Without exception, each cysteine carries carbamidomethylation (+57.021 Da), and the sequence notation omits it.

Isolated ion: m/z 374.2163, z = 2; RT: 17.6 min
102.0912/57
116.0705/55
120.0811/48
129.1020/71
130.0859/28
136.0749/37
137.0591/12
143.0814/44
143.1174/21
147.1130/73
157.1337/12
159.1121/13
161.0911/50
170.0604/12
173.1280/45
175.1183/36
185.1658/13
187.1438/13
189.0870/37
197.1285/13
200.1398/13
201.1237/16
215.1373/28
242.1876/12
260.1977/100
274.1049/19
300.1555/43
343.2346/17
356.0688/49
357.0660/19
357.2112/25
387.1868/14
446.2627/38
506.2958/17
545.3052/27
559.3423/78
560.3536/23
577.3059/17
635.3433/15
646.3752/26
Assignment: TSVEALK
Confidence: 60%
Ions assigned: 260.1977 y2+ | 559.3423 y5+ | 147.1130 y1+ | 129.1020 y1-H2O+ | 161.0911 a2+ | 300.1555 int. VEA | 189.0870 b2+ | 130.0859 y1-NH3+ | 646.3752 y6+ | 387.1868 int. SVEA | 242.1876 y2-H2O+

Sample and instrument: Origin (species): Bacillus subtilis. Sample conditions: strain: NCIB3610. For digestion, trypsin was used. Run on Q Exactive.